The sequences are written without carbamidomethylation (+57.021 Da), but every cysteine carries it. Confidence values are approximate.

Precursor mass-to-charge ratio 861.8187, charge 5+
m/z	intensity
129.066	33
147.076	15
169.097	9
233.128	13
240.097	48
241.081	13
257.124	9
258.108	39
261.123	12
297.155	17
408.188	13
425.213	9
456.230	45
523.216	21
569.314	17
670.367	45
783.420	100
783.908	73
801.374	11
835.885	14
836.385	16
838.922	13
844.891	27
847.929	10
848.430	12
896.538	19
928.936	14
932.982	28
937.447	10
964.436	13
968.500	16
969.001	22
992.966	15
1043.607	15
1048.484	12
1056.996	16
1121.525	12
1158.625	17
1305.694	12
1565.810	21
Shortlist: {"EQPAGGAEGFHLHGVQENSPAQQAGLEPYFDFIITIGHSR": "strong, 90%"}
Monoisotopic mass: 4304.0675 Da; Share of listed intensity explained: 65%; Source protein: Golgi reassembly-stacking protein 1 (GORASP1, Q9BQQ3); Position in protein: 8-47; Protein's organism: Homo sapiens; Observed mass: 4304.057 Da
Annotation:
129.066	33	internal AG
147.076	15	?
169.097	9	internal PA
233.128	13	internal PY-CO
240.097	48	b2-H2O
241.081	13	b2-NH3
257.124	9	internal QQ
258.108	39	b2
261.123	12	internal PY
297.155	17	internal QPA
408.188	13	b4-H2O
425.213	9	internal PAQQ
456.230	45	y4
523.216	21	b6-NH3
569.314	17	y5
670.367	45	y6
783.420	100	?
783.908	73	?
801.374	11	?
835.885	14	?
836.385	16	?
838.922	13	y14-H2O^2+
844.891	27	?
847.929	10	y14^2+
848.430	12	y14^2+ 13C
896.538	19	y8
928.936	14	?
932.982	28	y16^2+
937.447	10	?
964.436	13	b19-H2O^2+
968.500	16	y17^2+
969.001	22	y17^2+ 13C
992.966	15	?
1043.607	15	y9
1048.484	12	b21-H2O^2+
1056.996	16	?
1121.525	12	b22^2+
1158.625	17	y10
1305.694	12	y11
1565.810	21	y13

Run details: Sample organism: Homo sapiens. Fragmentation was done with HCD.